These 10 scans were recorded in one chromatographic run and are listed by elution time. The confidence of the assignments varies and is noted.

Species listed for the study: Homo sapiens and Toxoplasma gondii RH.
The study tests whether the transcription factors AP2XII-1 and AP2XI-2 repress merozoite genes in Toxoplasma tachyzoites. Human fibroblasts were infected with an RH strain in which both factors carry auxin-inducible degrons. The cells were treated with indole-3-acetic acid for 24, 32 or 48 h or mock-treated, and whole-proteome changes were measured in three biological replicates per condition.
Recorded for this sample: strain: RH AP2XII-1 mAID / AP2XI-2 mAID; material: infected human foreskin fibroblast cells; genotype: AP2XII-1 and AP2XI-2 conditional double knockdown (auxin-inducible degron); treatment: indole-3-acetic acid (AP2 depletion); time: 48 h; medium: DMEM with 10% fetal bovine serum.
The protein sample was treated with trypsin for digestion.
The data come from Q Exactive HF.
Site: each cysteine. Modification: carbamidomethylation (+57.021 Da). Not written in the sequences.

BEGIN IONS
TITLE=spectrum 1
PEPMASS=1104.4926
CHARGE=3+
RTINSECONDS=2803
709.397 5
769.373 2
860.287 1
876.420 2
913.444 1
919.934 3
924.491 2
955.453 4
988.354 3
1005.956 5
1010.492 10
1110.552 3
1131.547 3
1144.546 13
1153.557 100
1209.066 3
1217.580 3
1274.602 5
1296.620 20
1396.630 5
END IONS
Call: ESSSEDENQPPTTASRPSN(deam)GEGESQPPTAAPR
Match confidence: probable, 85%
Molecular formula: C132H207N41O59
Order not fixed by the main ion series: E1-E5, D6-E7, P10-T13, R16-N19, G20-E21, G22-E23, S24-Q25, P26-R32
Fragment assignments:
ion	m/z
y23^2	1153.557
y13	1296.620
y23-H2O^2	1144.546
y25^2	1274.602
y7	709.397
y27^2	1396.630
y19^2	955.453
y18^2	919.934
b9-H2O	988.354
y11	1110.552
y24^2	1217.580
y24-NH3^2	1209.066
y9	924.491
y17^2	876.420
b8-H2O	860.287

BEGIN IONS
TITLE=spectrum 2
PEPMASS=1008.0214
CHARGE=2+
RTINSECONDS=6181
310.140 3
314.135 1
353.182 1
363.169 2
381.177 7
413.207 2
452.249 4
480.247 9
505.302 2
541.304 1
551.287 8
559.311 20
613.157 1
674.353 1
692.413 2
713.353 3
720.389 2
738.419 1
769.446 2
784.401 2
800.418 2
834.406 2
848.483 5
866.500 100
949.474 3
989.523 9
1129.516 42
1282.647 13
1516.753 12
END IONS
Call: QPTAVAYATEDPPLPSEVK selected as M+2
Match confidence: probable, 90%
Molecular formula: C90H141N21O31
Order not fixed by the main ion series: Q1-V5, A6-Y7, A8-D11, P13-L14, P15-K19
Fragment assignments:
ion	m/z
y8	866.500
b11-H2O	1129.516
y5	559.311
y12	1282.647
y14	1516.753
b5-NH3	480.247
b6-NH3	551.287
b4-NH3	381.177
y8-H2O	848.483
b3-NH3	310.140
y7	769.446
b8-H2O	784.401
y5-H2O	541.304
int PSE	314.135

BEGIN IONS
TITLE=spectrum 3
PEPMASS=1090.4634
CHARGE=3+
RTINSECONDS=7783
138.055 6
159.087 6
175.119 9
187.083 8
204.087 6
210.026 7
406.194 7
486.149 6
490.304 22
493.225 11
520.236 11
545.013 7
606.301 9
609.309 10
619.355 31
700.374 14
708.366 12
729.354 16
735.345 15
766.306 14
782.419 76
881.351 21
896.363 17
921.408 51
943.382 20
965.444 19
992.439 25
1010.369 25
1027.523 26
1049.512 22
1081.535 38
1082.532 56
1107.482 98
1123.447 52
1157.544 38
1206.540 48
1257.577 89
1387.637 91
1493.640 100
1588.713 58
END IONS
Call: GTPVGVEEEREEAETCPLCLEDMDETDR selected as M+3
Match confidence: probable, 90%
Molecular formula: C130H208N36O56S3
Order not fixed by the main ion series: G1-C16, P17-L18, E21-D22, M23-D24, E25-D27
Fragment assignments:
ion	m/z
y12	1493.640
y9	1123.447
y8	1010.369
b18^2	992.439
y6	766.306
y4	520.236
y1	175.119

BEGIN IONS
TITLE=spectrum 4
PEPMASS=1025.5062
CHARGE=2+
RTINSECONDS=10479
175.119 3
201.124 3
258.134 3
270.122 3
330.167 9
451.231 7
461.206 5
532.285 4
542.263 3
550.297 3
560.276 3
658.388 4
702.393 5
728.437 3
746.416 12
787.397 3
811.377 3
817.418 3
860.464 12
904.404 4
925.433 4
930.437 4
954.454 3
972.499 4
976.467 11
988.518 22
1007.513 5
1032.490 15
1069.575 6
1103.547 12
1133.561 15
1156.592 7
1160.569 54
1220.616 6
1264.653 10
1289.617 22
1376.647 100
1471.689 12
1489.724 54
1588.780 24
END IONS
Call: SLEMVISEGDQNPVVFER selected as M+1
Match confidence: confident, 99%
Molecular formula: C88H141N23O31S
Order not fixed by the main ion series: S1-L2, P13-V14, F16-E17
Fragment assignments:
ion	m/z
y12	1376.647
y10	1160.569
y13	1489.724
y14	1588.780
y8	988.518
y11	1289.617
y9	1103.547
y7	860.464
y6	746.416
b3	330.167
y3	451.231
b4	461.206
y4-H2O	532.285
b5-H2O	542.263
y1	175.119
b5	560.276
b2	201.124
y4	550.297

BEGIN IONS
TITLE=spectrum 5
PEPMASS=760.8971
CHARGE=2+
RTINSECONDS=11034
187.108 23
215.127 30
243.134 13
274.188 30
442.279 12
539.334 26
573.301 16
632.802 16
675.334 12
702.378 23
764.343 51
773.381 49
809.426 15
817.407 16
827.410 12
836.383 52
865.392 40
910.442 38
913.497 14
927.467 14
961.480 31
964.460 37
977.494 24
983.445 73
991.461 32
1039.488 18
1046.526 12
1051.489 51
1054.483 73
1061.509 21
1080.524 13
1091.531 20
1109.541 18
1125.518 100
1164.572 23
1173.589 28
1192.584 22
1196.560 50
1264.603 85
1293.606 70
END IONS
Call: IIPAAAFCDICIR selected as M+1
Match confidence: confident, 99%
Molecular formula: C67H110N18O18S2
Order not fixed by the main ion series: C8-R13
Fragment assignments:
ion	m/z
y9	1125.518
y8	1054.483
y7	983.445
y11	1293.606
y6	836.383
y10	1196.560

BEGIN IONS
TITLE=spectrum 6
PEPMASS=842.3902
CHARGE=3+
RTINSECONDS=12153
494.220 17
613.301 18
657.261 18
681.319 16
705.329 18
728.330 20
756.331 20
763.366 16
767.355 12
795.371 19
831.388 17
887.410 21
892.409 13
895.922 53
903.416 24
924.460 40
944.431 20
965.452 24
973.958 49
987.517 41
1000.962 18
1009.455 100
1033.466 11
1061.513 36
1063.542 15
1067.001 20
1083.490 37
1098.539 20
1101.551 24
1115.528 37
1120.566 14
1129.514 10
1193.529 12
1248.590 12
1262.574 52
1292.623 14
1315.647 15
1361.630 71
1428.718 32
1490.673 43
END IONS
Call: GSITFPDGSHYVGSFDKDFFDGK selected as M+2
Match confidence: probable, 90%
Molecular formula: C116H159N27O37
Order not fixed by the main ion series: G1-F5, P6-D7, G8-S9, H10-Y11, G13-K17, F19-K23
Fragment assignments:
ion	m/z
y18^2	1009.455
y11	1262.574
y16^2	903.416
y6	728.330
y5	613.301
int PDGSHY	657.261
y14^2	831.388
y12^2	681.319

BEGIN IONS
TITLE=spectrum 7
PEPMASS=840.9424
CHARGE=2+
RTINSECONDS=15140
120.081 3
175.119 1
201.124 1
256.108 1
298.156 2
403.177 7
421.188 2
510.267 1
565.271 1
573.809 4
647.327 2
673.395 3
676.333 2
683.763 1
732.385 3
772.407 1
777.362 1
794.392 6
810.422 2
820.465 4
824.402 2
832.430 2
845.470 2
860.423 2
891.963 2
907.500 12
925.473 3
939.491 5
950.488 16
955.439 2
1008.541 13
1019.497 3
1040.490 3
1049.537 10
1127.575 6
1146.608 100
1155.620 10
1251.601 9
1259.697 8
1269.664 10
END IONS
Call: WSFLPVGVFHTAYR selected as M+1
Match confidence: confident, 99%
Molecular formula: C83H114N20O18
Order not fixed by the main ion series: W1-F3, P5-V6, G7-V8, T11-Y13
Fragment assignments:
ion	m/z
y10	1146.608
y8	950.488
y11	1259.697
b3-H2O	403.177
y6	794.392
y10^2	573.809
imm. F	120.081
y5	647.327
b3	421.188
y6-NH3	777.362
y4	510.267
b2-H2O	256.108
y1	175.119

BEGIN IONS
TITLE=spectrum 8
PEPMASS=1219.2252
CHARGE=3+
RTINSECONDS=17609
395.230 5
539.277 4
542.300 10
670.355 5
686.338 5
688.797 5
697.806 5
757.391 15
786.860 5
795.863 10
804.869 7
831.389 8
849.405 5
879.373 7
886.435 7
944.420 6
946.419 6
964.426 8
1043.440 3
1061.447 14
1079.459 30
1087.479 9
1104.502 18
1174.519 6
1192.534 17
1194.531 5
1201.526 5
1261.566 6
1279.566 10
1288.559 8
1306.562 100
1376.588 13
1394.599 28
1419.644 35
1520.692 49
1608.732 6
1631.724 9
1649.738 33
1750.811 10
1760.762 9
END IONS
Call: EALKDEYDDLSDLTAAQQETLSDW(diox)ESQFTFK
Match confidence: probable, 90%
Molecular formula: C159H235N37O62
Order not fixed by the main ion series: E1-E6, L13-T14, S22-D23, T29-K31
Fragment assignments:
ion	m/z
y10	1306.562
y12	1520.692
y11	1419.644
y13	1649.738
b9	1079.459
b12	1394.599
y8	1104.502
b10	1192.534
y6	757.391
b9-H2O	1061.447
b12-H2O	1376.588
b14-H2O^2	795.863
b16	1750.811
y4	542.300
b11	1279.566
y13-H2O	1631.724
y14-NH3	1760.762
y8-NH3	1087.479
b8	964.426
y10-H2O	1288.559
b7-H2O	831.389
y7	886.435
b14^2	804.869
b14	1608.732
b10-H2O	1174.519
y15-H2O^2	944.420
b8-H2O	946.419
b11-H2O	1261.566
b6	686.338
y3	395.230
b7	849.405
b12^2	697.806
y5	670.355
y9-H2O	1201.526
b12-H2O^2	688.797
b5-H2O	539.277

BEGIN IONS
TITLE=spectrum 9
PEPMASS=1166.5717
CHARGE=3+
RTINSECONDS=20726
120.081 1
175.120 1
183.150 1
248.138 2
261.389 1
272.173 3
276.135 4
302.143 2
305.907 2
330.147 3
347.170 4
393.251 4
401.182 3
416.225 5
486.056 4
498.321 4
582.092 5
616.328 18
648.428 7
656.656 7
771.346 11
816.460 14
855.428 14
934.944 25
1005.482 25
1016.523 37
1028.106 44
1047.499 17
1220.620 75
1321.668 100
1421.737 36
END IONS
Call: LM(ox)ETYISSDIHSIQRSIVN(deam)HVEYTCARTR selected as M+1
Match confidence: unlikely, 25%
Alternatives: LM(ox)ETYISSDIHSIQRSIVNHVEYTCARTR selected as M+2 (unlikely, 20%); LM(ox)ETYISSDIHSIQ(deam)RSIVNHVEYTCARTR selected as M+1 (unlikely, 5%)
Deamidation and a 13C precursor both add about 1 Da.
Fragment assignments for the first candidate:
ion	m/z
y1	175.120

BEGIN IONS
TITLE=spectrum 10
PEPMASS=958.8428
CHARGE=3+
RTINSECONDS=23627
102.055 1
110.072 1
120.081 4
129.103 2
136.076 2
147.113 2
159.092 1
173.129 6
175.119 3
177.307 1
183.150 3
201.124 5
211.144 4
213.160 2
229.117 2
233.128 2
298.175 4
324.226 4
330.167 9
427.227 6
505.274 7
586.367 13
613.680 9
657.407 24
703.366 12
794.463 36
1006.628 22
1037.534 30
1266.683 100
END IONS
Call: SLEFPLLFAQSM(ox)QVMEVLHAAAGIVR selected as M+1
Match confidence: likely, 75%
Alternatives: SLEFPLLFAQSMQVM(ox)EVLHAAAGIVR selected as M+1 (unlikely, 15%)
Too few site-determining ions to place the modification firmly.
Fragment assignments for the first candidate:
ion	m/z
y8	794.463
y19^2	1037.534
y7	657.407
y10	1006.628
y6	586.367
b3	330.167
a2	173.129
b2	201.124
imm. F	120.081
int PL	211.144
y1	175.119
int PL-CO	183.150
int VL	213.160
int EV	229.117
imm. H	110.072
imm. E	102.055